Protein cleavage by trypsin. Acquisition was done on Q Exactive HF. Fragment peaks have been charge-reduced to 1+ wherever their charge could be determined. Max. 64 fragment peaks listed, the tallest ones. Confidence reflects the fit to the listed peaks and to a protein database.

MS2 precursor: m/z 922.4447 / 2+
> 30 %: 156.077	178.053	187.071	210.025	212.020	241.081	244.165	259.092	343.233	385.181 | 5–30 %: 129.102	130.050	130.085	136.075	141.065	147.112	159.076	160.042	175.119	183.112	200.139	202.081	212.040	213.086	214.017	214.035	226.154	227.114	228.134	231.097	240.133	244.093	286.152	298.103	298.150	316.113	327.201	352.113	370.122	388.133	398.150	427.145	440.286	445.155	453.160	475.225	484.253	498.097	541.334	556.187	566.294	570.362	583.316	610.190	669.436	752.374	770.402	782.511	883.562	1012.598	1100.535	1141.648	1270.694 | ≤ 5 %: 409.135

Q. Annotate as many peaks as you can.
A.
* 129.102 = y1-H2O
* 130.085 = y1-NH3
* 147.112 = y1
* 159.076 = a2
* 187.071 = b2
* 226.154 = y2-H2O
* 244.165 = y2
* 298.103 = b3-H2O
* 316.113 = b3
* 327.201 = LVN internal
* 343.233 = y3
* 370.122 = EEE-H2O internal
* 388.133 = EEE internal
* 427.145 = b4-H2O
* 440.286 = LVNI internal
* 445.155 = b4
* 556.187 = b5-H2O
* 570.362 = y5
* 669.436 = y6
* 782.511 = y7
* 883.562 = y8
* 1012.598 = y9
* 1141.648 = y10
* 1270.694 = y11

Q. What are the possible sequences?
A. GEEEEEEETLVNIVPK (near certain)

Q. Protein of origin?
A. Radial spoke head 1 homolog (Rsph1, Q8VIG3), residues 194 to 209.

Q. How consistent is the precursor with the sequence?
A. The theoretical m/z is 922.4440, which gives an error of +0.7 ppm.